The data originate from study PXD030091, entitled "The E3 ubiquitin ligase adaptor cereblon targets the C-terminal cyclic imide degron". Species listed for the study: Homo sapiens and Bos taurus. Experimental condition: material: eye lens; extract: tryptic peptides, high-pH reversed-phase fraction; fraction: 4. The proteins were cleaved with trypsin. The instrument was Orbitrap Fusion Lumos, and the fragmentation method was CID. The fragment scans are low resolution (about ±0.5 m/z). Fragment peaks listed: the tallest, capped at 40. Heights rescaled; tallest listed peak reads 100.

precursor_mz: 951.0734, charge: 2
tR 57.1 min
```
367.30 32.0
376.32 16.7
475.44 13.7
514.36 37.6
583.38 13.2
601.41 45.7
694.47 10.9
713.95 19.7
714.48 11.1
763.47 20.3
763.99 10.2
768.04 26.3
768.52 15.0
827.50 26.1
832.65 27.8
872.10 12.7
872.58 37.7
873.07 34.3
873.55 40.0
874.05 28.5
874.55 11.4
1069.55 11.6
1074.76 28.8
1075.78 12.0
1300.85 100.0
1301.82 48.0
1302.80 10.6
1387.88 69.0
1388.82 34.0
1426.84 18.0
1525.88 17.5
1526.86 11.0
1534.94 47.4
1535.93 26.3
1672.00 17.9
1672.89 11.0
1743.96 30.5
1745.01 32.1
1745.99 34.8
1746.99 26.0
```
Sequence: [TMT6plex]-HFSPEELK[TMT6plex]VK[TMT6plex] (99%)
Molecular formula: C80[13C]12H148N17[15N]3O22
Calculated mass: 1900.1391 Da
Neutral mass: 1900.132 Da
Order taken from the database: P4-E5, E6-L7
Peaks accounted for: 367.30 b1, 376.32 y1, 475.44 y2, 514.36 b2, 583.38 b3-H2O, 601.41 b3, 694.47 y8++, 713.95 b8++, 763.47 b9++, 768.04 y9++, 827.50 b5, 832.65 y3, 1069.55 b7, 1074.76 y5, 1075.78 y5 isotope, 1300.85 y7, 1301.82 y7 isotope, 1387.88 y8, 1388.82 y8 isotope, 1426.84 b8, 1525.88 b9, 1526.86 b9 isotope, 1534.94 y9, 1535.93 y9 isotope